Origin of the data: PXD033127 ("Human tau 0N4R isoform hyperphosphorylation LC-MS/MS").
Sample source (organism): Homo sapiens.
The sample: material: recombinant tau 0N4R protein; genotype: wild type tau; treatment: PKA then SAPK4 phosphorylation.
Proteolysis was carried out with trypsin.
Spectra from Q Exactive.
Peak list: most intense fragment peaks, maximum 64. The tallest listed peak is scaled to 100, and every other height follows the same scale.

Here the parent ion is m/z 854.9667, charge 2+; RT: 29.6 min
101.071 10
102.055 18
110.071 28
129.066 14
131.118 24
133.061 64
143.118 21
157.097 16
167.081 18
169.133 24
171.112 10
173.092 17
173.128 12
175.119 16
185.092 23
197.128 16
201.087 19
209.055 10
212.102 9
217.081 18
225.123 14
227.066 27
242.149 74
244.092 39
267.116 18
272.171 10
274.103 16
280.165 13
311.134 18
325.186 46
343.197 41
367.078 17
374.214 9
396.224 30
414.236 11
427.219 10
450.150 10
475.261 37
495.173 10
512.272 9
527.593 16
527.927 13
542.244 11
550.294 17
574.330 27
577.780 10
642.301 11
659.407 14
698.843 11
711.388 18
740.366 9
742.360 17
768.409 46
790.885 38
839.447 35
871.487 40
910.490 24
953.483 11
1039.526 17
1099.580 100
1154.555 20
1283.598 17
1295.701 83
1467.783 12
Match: LQTAPVPMPDLK(cm)NVK
Confidence in the match: 0.35
Alternative assignments: something unlisted, 0.65
Neutral mass: 1707.919 Da
Assignments: 101.07 is Q immonium | 225.12 is b2-NH3 | 242.15 is b2 | 325.19 is b3-H2O | 343.20 is b3 | 396.22 is b4-H2O | 414.24 is b4 | 512.27 is internal PDLK(cm) | 550.29 is y9++ | 659.41 is y5 | 740.37 is internal PMPDLK(cm) | 871.49 is y7 | 1099.58 is y9 | 1295.70 is y11 | 1467.78 is y13